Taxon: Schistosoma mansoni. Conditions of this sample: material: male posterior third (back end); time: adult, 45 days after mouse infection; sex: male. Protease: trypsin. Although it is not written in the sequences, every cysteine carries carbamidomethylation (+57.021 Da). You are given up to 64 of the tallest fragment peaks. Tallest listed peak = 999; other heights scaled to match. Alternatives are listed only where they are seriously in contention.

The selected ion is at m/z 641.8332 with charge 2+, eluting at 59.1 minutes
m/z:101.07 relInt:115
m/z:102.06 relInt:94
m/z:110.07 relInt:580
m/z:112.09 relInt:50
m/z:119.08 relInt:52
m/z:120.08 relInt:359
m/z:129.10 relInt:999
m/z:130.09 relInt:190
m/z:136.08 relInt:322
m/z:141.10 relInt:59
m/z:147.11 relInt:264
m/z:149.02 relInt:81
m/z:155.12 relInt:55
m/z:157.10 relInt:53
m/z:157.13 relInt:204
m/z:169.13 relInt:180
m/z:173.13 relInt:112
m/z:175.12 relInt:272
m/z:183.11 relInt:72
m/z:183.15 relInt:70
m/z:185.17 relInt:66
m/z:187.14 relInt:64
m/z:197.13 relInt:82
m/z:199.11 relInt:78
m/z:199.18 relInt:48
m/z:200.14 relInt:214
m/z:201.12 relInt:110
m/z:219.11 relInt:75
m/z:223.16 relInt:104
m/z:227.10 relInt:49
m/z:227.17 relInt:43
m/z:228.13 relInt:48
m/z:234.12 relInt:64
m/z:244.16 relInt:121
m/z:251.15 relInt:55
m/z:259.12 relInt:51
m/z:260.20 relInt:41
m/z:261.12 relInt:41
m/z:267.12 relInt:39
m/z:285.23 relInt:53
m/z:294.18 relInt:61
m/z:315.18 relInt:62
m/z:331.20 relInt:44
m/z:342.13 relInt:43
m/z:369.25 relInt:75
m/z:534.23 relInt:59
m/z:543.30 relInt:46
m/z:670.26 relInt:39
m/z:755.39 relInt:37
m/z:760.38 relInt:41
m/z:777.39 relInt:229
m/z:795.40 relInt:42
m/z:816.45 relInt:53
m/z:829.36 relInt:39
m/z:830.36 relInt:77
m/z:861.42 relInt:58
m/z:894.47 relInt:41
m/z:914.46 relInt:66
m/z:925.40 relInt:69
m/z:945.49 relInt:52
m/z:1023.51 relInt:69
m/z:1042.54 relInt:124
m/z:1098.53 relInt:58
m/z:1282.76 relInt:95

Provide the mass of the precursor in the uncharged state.
1281.652 Da = 2 × (m/z − 1.00728).

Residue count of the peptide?
It has 11 residues.

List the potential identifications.
  ALPSHPYWSPK | 99%

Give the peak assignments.
m/z 110.07: imm(H)
m/z 129.10: y1-H2O
m/z 130.09: y1-NH3
m/z 136.08: imm(Y)
m/z 147.11: y1
m/z 157.13: a2
m/z 244.16: y2
m/z 331.20: y3
m/z 534.23: internal PYWS
m/z 777.39: y6
m/z 914.46: y7
m/z 1098.53: y9

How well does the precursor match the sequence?
Referenced to the computed m/z of 641.8326, the error is +1.0 ppm.